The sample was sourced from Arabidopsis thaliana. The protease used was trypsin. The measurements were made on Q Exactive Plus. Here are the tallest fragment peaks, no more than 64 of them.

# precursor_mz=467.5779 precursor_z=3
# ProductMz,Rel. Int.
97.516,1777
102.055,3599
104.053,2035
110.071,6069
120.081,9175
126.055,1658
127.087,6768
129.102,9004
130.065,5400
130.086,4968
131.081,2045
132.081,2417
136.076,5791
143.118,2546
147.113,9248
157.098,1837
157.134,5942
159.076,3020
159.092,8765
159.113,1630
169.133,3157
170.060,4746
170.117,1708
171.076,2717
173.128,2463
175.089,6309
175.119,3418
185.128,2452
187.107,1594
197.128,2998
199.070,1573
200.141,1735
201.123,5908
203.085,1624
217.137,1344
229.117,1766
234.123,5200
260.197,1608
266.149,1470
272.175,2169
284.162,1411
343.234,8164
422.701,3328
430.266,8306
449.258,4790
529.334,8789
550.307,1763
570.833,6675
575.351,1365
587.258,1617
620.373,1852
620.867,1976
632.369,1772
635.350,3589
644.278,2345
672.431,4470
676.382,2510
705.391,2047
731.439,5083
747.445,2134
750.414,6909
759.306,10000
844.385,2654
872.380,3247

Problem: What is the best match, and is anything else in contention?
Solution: DWREDGIVSPVK
Est. probability: 0.98

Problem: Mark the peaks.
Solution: 102.06 [imm. E] | 129.10 [y(1)-H2O] | 130.09 [y(1)-NH3] | 147.11 [y(1)] | 159.09 [imm. W] | 266.15 [internal VSP-H2O] | 284.16 [internal VSP] | 343.23 [y(3)] | 430.27 [y(4)] | 529.33 [y(5)] | 550.31 [y(10)²⁺] | 587.26 [b(4)] | 759.31 [b(6)]